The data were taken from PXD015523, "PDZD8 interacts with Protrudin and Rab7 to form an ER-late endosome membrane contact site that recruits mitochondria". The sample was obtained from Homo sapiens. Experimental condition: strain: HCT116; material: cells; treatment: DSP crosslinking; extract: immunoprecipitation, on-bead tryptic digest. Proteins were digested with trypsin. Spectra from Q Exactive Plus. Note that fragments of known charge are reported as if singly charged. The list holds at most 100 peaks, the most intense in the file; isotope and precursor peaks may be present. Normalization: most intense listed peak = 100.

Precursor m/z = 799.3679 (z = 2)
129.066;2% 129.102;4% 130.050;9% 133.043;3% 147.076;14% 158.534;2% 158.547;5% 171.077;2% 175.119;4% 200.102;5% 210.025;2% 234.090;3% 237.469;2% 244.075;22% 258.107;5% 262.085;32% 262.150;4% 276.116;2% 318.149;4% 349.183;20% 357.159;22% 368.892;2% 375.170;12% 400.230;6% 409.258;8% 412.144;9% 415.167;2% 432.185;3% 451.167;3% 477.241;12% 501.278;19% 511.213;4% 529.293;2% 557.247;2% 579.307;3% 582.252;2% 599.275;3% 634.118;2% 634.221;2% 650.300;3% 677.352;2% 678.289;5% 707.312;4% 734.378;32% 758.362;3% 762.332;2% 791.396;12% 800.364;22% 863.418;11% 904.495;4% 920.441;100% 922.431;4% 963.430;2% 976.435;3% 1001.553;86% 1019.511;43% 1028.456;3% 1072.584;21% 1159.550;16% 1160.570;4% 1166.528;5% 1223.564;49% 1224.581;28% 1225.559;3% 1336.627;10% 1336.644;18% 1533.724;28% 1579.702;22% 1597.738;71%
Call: C[+57.0215]TIGM[+15.9949]VGEGSIQSSR 0.99
Mods: carbamidomethylation on C1 and oxidation on M5
Molecular formula: C62H108N20O25S2
Calculated mass: 1596.7236 Da
Precursor mass error: -1.5 ppm
Backbone bonds with an ion: 12 of 14
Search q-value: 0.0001
Protein: Syntabulin (SYBU, Q9NX95)
Location: 116-130
Precursor neutral mass: 1596.721 Da
Peak labels: 133.043: a1, 175.119: y1, 234.090: a2, 244.075: b2-18, 262.085: b2, 262.150: y2, 318.149: int IGM[+15.9949], 349.183: y3, 357.159: b3-18, 375.170: b3, 432.185: b4, 477.241: y4, 650.300: a6, 677.352: y6, 678.289: b6, 734.378: y7, 800.364: b8-64, 863.418: y8, 920.441: y9, 1019.511: y10, 1223.564: y12, 1336.644: y13, 1597.738: precursor